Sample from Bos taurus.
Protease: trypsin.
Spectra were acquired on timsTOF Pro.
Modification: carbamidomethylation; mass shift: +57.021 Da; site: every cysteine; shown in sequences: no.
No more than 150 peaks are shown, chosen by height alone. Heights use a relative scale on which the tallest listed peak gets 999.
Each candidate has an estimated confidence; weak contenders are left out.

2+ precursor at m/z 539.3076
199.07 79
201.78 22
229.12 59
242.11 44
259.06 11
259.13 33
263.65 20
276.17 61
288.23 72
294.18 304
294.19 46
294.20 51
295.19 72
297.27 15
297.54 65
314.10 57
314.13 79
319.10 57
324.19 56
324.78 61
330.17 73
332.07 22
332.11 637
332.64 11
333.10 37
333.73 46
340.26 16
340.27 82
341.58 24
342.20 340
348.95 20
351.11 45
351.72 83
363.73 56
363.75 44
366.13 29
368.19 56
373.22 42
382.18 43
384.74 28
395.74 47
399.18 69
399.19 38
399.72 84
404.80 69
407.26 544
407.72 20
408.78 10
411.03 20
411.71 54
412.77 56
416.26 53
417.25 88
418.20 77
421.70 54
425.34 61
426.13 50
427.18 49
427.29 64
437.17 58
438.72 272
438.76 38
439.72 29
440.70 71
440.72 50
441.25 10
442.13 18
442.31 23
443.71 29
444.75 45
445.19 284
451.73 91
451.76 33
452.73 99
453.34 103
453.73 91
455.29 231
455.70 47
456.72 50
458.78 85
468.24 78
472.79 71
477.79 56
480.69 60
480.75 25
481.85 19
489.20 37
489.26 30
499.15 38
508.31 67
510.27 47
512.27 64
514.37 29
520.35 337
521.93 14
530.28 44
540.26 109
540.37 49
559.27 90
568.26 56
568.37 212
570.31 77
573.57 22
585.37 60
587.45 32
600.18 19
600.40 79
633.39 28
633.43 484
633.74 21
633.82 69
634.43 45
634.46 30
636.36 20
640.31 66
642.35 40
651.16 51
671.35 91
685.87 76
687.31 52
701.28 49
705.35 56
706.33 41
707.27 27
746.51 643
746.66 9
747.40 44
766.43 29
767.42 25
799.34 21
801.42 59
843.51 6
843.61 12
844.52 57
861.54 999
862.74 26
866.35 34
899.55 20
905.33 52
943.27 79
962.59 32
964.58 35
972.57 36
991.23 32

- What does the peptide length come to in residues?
  Peptide length = 9 residues.

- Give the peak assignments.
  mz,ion
294.18,y2 +FK
407.26,y3 +L
520.35,y4 +I
633.43,y5 +L
746.51,y6 +L
861.54,y7 +D
962.59,y8 +T
332.11,b3 +DTD
445.19,b4 +L
671.35,b6 +LI
844.52,y7-NH3
472.79,y8-H2O++
427.18,b4-H2O
766.43,b7-H2O
340.26,internal LLI
342.20,internal DLL
453.34,internal LLIL
634.43,y5 iso1

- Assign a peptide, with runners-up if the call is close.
  DTDLLILFK, probability 0.99

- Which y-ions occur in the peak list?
  y2, y3, y4, y5, y6, y7 and y8.